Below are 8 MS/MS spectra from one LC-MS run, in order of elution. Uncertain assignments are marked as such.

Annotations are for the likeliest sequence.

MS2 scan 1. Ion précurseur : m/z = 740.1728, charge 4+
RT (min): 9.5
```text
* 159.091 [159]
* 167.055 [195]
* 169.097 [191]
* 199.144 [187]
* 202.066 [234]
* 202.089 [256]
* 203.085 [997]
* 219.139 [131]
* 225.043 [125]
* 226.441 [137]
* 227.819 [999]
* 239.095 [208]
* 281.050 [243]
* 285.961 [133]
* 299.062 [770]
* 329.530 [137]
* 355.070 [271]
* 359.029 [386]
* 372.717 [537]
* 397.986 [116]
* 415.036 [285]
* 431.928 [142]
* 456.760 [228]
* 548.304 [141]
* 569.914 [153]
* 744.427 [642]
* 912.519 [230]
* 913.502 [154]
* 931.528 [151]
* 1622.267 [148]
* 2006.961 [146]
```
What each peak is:
199.144 → b2
372.717 → y7^2
456.760 → y9^2
548.304 → y5
744.427 → y7
912.519 → y9
913.502 → b8
Best candidate: VVVEQTKEVVNKPQVVTPAPAPVVSQSK (possible, 60%)

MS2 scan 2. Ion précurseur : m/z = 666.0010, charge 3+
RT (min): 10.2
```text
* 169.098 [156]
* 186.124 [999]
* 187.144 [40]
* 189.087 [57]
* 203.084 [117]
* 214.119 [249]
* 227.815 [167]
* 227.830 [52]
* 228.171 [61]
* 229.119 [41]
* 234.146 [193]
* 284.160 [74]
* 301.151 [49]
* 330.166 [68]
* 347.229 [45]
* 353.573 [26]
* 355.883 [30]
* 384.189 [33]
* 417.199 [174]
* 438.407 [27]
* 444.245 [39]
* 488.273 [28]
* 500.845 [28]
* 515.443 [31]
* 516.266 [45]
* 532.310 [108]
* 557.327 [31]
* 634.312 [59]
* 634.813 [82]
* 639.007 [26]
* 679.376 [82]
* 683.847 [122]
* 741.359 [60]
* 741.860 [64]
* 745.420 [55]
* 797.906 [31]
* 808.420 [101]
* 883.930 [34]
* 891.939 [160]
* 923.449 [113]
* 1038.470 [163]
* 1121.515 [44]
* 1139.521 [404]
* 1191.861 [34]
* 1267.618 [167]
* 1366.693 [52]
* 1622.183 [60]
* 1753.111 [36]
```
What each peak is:
234.146 → y2
347.229 → y3
488.273 → a5
516.266 → b5
532.310 → y5
679.376 → y6
808.420 → y7
923.449 → y8
1121.515 → y10-NH3
Best candidate: DVSTIDVKTNDEFGQISK (likely, 80%)

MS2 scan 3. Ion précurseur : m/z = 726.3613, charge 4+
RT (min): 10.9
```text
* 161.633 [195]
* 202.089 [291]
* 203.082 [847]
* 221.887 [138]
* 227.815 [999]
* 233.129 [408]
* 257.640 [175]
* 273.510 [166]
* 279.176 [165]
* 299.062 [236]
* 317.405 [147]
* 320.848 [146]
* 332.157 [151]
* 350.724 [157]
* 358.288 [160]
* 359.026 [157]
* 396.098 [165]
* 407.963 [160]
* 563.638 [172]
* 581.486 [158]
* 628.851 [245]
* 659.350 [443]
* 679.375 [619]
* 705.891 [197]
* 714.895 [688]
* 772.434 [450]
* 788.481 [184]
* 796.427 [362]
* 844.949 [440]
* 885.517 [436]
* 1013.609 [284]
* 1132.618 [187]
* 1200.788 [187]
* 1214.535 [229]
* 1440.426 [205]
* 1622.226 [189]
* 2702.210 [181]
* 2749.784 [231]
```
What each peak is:
563.638 → y15^3
628.851 → y11^2
659.350 → y5
679.375 → y12^2
705.891 → y13-H2O^2
714.895 → y13^2
772.434 → y6
796.427 → y14^2
844.949 → y15^2
885.517 → y7
1013.609 → y8
1214.535 → b11
Best candidate: ASDEAFKYTSNPYATGADKLLEVQQR (probable, 90%)
Order not shown by the fragments: A1-N11, G16-D18, E22-R26

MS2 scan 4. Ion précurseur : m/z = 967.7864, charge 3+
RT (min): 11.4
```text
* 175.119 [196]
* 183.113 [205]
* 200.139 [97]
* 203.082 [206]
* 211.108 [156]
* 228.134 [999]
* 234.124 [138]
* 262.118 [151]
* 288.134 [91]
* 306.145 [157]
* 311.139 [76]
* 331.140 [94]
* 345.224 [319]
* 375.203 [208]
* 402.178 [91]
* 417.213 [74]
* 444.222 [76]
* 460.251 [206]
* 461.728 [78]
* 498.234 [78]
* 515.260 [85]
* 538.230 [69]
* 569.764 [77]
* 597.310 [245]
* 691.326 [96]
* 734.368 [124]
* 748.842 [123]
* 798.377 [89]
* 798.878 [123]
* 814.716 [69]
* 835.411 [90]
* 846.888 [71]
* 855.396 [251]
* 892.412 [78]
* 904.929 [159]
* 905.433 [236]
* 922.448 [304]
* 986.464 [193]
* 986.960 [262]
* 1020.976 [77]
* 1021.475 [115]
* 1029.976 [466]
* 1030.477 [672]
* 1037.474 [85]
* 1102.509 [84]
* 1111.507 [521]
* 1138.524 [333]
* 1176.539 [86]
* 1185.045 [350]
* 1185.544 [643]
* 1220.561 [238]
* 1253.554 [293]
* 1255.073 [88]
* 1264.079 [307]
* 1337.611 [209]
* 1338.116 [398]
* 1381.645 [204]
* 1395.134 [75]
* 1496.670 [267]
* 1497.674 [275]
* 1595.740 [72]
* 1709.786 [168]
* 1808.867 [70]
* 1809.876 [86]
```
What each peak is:
175.119 → y1
200.139 → a2
211.108 → b2-NH3
228.134 → b2
234.124 → int NF-CO
262.118 → int NF
288.134 → int FSA-H2O
306.145 → int FSA
311.139 → int FY
345.224 → y3
375.203 → b3
444.222 → b4-H2O
460.251 → y4
461.728 → y8^2
515.260 → b5-H2O
569.764 → y10^2
597.310 → y5
691.326 → y12^2
734.368 → y6
748.842 → y13^2
798.377 → y14^2
798.878 → y14^2 isotope
835.411 → y7
846.888 → y15-NH3^2
855.396 → y15^2
904.929 → y16^2
905.433 → y16^2 isotope
922.448 → y8
986.464 → y17^2
986.960 → y17^2 isotope
1020.976 → y18-H2O^2
1021.475 → y18-H2O^2 isotope
1029.976 → y18^2
1030.477 → y18^2 isotope
1037.474 → y9
1102.509 → y19-H2O^2
1111.507 → y19^2
1138.524 → y10
1176.539 → y20-NH3^2
1185.045 → y20^2
1185.544 → y20^2 isotope
1220.561 → y21^2
1253.554 → y11
1255.073 → y22-H2O^2
1264.079 → y22^2
1337.611 → y23^2
1338.116 → y23^2 isotope
1381.645 → y12
1496.670 → y13
1497.674 → y13 isotope
1595.740 → y14
1709.786 → y15
1808.867 → y16
1809.876 → y16 isotope
Best candidate: LNFSAFYSYVNVDKDTDSTHHDAVR (confident, 99%)
Order not shown by the fragments: L1-N2, A23-V24

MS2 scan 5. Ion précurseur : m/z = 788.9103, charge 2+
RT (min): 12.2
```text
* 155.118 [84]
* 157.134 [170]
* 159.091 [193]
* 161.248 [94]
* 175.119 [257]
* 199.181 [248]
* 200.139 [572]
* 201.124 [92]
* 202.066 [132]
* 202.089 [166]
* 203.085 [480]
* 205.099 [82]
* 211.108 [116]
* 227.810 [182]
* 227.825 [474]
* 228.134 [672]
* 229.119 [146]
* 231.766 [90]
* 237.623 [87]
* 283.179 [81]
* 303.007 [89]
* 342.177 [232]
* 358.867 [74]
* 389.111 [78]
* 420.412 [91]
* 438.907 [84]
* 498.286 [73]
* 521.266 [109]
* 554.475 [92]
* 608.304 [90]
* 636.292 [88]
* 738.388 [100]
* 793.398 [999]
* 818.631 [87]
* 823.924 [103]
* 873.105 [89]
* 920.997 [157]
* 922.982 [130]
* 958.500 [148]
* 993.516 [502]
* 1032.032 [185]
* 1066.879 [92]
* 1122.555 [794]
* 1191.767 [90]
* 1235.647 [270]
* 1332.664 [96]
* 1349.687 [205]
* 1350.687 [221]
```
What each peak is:
175.119 → y1
200.139 → a2
201.124 → int SI
211.108 → b2-NH3
228.134 → b2
342.177 → b3
793.398 → y6
993.516 → y8
1122.555 → y9
1235.647 → y10
1332.664 → y11-NH3
1349.687 → y11
1350.687 → y11 isotope
Best candidate: NLNIESIPNFYPR (confident, 99%)
Order not shown by the fragments: N1-L2, S6-I7, P8-P12

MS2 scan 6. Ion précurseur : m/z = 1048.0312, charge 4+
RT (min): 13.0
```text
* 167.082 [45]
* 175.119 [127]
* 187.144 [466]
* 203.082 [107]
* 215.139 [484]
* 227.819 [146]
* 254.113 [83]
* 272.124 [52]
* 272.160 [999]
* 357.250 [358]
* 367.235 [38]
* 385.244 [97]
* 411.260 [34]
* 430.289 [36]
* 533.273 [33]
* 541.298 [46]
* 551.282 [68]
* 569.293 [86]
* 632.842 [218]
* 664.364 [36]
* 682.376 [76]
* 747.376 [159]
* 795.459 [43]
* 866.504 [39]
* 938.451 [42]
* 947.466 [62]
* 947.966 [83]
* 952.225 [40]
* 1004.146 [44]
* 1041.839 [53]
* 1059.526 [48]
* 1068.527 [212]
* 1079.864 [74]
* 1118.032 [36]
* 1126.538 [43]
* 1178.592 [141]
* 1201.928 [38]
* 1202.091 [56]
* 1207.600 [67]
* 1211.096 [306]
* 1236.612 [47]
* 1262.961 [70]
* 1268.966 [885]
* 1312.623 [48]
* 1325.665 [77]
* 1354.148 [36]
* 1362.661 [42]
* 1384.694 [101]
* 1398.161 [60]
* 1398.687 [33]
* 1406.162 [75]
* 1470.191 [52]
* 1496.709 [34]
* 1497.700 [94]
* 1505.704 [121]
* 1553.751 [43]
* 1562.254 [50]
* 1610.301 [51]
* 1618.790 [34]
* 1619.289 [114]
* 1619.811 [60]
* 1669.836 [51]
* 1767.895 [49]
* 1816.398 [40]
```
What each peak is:
175.119 → y1
187.144 → a2
215.139 → b2
254.113 → int PSS-H2O
272.124 → int PSS
272.160 → b3
357.250 → a4
367.235 → b4-H2O
385.244 → b4
411.260 → int PSII
430.289 → y3
569.293 → int PSSPSI
632.842 → y10^2
747.376 → y12^2
938.451 → y15-H2O^2
947.466 → y15^2
947.966 → y15^2 isotope
1004.146 → y26^3
1041.839 → y27^3
1059.526 → y17-H2O^2
1068.527 → y17^2
1178.592 → y31^3
1202.091 → y20-H2O^2
1207.600 → y32^3
1211.096 → y20^2
1236.612 → y33^3
1268.966 → y34^3
1325.665 → y36^3
1406.162 → y24^2
1470.191 → y25^2
1496.709 → y26-H2O^2
1505.704 → y26^2
1553.751 → y27-NH3^2
1562.254 → y27^2
1618.790 → y28^2
1619.289 → y28^2 isotope
1669.836 → b32^2
Best candidate: TLGIPSSPSIILAQSTSDGIDLEWVDNDSRAVEYEVRR (confident, 99%)
Species: Campylobacter jejuni
Order not shown by the fragments: T1-L2, P8-I10, S15-D18, G19-D21, L22-E23, W24-D26, N27-D28, S29-V32, E33-E35, V36-R37

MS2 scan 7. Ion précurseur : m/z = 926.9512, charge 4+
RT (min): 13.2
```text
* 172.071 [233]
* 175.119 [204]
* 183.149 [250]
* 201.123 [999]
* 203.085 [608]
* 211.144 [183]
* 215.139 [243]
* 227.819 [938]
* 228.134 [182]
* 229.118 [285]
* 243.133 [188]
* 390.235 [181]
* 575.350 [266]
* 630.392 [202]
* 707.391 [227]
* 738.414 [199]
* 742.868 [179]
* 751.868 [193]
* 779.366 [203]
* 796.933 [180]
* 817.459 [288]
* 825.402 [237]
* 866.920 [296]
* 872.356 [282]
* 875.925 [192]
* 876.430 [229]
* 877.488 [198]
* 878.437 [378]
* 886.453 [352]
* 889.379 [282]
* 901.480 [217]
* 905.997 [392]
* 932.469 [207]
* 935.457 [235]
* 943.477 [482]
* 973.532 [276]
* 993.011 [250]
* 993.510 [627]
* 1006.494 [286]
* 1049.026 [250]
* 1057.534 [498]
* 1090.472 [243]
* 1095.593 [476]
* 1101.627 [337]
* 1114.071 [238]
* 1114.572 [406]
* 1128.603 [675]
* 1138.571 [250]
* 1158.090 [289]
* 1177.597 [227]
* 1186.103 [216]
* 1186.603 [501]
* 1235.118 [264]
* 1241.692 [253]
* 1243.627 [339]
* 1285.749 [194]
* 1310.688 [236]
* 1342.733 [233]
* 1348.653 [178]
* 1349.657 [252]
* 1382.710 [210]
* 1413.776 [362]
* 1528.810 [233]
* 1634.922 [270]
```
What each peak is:
201.123 → a2
228.134 → int LGG
229.118 → b2
390.235 → y3
575.350 → y5
707.391 → y13^2
738.414 → y6
872.356 → b9-NH3
886.453 → y16^2
889.379 → b9
901.480 → y7
943.477 → y17^2
993.011 → y18^2
1049.026 → y19-NH3^2
1057.534 → y19^2
1090.472 → b11-NH3
1114.071 → y20^2
1114.572 → y20^2 isotope
1128.603 → y10
1177.597 → y22-NH3^2
1186.103 → y22^2
1186.603 → y22^2 isotope
1241.692 → y11
1342.733 → y12
1413.776 → y13
1528.810 → y14
Best candidate: DLGNGNGNFFALNGSIEVNGWDATLGGLYYGKKDK (confident, 99%)
Order not shown by the fragments: D1-L2, G3-F9, F10-N13, G14-S15, G20-W21, G26-L28, G31-K32, K33-K35

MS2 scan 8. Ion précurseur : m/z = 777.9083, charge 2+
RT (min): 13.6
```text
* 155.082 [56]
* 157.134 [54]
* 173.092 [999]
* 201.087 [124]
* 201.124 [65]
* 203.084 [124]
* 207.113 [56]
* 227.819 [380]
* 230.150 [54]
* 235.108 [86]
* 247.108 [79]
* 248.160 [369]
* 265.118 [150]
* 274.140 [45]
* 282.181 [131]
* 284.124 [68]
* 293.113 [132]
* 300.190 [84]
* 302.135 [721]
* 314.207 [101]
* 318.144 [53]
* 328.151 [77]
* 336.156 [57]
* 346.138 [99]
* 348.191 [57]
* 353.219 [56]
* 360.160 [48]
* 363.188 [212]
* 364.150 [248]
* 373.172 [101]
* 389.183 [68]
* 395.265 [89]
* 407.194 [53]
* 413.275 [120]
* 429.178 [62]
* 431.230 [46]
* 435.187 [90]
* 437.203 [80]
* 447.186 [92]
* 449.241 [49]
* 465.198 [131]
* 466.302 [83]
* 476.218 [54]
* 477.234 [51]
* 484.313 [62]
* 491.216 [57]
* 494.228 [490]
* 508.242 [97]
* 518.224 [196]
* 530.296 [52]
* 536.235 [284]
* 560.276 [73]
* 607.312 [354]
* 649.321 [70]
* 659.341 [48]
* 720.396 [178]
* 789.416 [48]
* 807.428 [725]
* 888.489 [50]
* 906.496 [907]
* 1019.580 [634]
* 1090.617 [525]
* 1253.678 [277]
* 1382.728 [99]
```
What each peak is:
155.082 → b2-H2O
173.092 → b2
201.087 → int AE
201.124 → int SL
207.113 → int YA-CO
230.150 → y2-H2O
235.108 → int YA
248.160 → y2
265.118 → int EY-CO
274.140 → a3
282.181 → int IVS-H2O
284.124 → b3-H2O
293.113 → int EY
300.190 → int IVS
302.135 → b3
314.207 → int SLI
346.138 → int AEY-H2O
348.191 → int YAI
360.160 → int IMD
363.188 → y3
364.150 → int AEY
413.275 → int IVSL
435.187 → int AEYA
437.203 → a4
447.186 → b4-H2O
465.198 → b4
476.218 → y4-H2O
477.234 → int EYAI
494.228 → y4
508.242 → a5
518.224 → b5-H2O
536.235 → b5
607.312 → y5
649.321 → b6
720.396 → y6
789.416 → y7-H2O
807.428 → y7
888.489 → y8-H2O
906.496 → y8
1019.580 → y9
1090.617 → y10
1253.678 → y11
1382.728 → y12
Best candidate: TAEYAIVSLIMDTK (confident, 99%)
Order not shown by the fragments: T1-A2, T13-K14

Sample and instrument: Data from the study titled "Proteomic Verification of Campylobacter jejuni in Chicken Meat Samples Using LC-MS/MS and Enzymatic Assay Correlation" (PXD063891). Sample: Campylobacter jejuni. Proteins were proteolysed with trypsin. MS/MS acquired on Orbitrap Exploris 240.